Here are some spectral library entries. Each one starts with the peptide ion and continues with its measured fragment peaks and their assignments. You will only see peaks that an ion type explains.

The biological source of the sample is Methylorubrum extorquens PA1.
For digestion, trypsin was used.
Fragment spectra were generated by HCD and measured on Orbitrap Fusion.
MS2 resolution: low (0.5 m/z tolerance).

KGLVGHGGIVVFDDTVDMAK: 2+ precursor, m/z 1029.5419
MZ:1710.14; y:29; assignment:b17 / MZ:1661.05; y:22; assignment:y16 /
MZ:1164.84; y:24; assignment:b12 / MZ:1041.64; y:48; assignment:y9 /
MZ:1020.83; y:100; assignment:p-H2O 2+ / MZ:1017.54; y:27; assignment:b11 /
MZ:965.64; y:73; assignment:y19 2+ / MZ:956.79; y:54; assignment:b19 2+ or y19-H2O 2+ /
MZ:921.09; y:42; assignment:b18 2+ / MZ:855.72; y:84; assignment:b17 2+ /
MZ:664.44; y:27; assignment:y6 / MZ:649.59; y:31; assignment:b7 /
MZ:592.60; y:27; assignment:b6 / MZ:464.34; y:36; assignment:y4 /
MZ:398.31; y:32; assignment:b4 / MZ:381.27; y:22; assignment:b4-NH3 /
MZ:349.23; y:69; assignment:y3 / MZ:218.23; y:26; assignment:y2 /
MZ:200.15; y:23; assignment:y2-H2O / MZ:129.22; y:27; assignment:y1-H2O
Confidence in the match: 0.99

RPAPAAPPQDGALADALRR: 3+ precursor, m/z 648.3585
MZ:1428.88; y:11; assignment:b15 / MZ:798.04; y:15; assignment:b17-H2O 2+ /
MZ:630.50; y:16; assignment:y5 / MZ:622.05; y:10; assignment:b13 2+ /
MZ:564.56; y:31; assignment:b6 / MZ:471.78; y:40; assignment:y9 2+ /
MZ:405.30; y:12; assignment:b4-NH3 / MZ:315.89; y:14; assignment:y5 2+ /
MZ:258.12; y:100; assignment:y4 2+ / MZ:175.12; y:21; assignment:y1 /
MZ:157.02; y:27; assignment:y1-H2O / MZ:129.14; y:15; assignment:a1
Confidence in the match: 0.99

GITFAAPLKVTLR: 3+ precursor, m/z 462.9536
MZ:968.82; y:10; assignment:y9 / MZ:827.72; y:13; assignment:y7 13C /
MZ:826.64; y:44; assignment:y7 / MZ:616.60; y:27; assignment:y5 /
MZ:608.89; y:45; assignment:y11 2+ / MZ:558.76; y:29; assignment:y10 2+ /
MZ:488.44; y:29; assignment:y4 / MZ:485.23; y:62; assignment:y9 2+ /
MZ:449.67; y:34; assignment:y8 2+ / MZ:413.94; y:57; assignment:y7 2+ /
MZ:175.15; y:25; assignment:y1 / MZ:171.08; y:15; assignment:b2 /
MZ:143.11; y:100; assignment:a2 / MZ:120.12; y:26; assignment:imm F
Confidence in the match: 0.99

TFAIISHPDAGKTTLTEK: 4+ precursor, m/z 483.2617
MZ:1161.69; y:12; assignment:y11 13C / MZ:1160.76; y:18; assignment:y11 /
MZ:749.66; y:44; assignment:y14 2+ / MZ:692.89; y:46; assignment:y13 2+ /
MZ:661.57; y:21; assignment:b13-H2O 2+ / MZ:649.67; y:17; assignment:y12 2+ /
MZ:591.47; y:13; assignment:y5 / MZ:580.99; y:32; assignment:y11 2+ /
MZ:532.51; y:10; assignment:y10 2+ / MZ:447.47; y:11; assignment:b13 3+ /
MZ:320.23; y:27; assignment:b3 / MZ:302.30; y:11; assignment:b3-H2O /
MZ:249.07; y:42; assignment:b2 / MZ:221.11; y:100; assignment:a2 /
MZ:147.00; y:12; assignment:y1 / MZ:129.10; y:43; assignment:y1-H2O /
MZ:120.09; y:32; assignment:imm F
Confidence in the match: 0.99

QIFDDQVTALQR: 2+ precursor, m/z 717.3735
MZ:1193.69; y:6; assignment:y10 13C / MZ:1192.73; y:21; assignment:y10 /
MZ:1045.69; y:5; assignment:y9 / MZ:829.44; y:13; assignment:b7-NH3 /
MZ:815.57; y:12; assignment:y7 / MZ:730.51; y:5; assignment:b6-NH3 /
MZ:708.58; y:100; assignment:p-H2O 2+ / MZ:687.51; y:26; assignment:y6 /
MZ:601.41; y:13; assignment:b5-H2O / MZ:588.45; y:42; assignment:y5 /
MZ:487.50; y:21; assignment:y4 / MZ:416.41; y:13; assignment:y3 /
MZ:371.22; y:5; assignment:b3-H2O / MZ:303.15; y:18; assignment:y2 /
MZ:242.07; y:9; assignment:b2 / MZ:214.18; y:48; assignment:a2 /
MZ:120.19; y:27; assignment:imm F
Confidence in the match: 0.99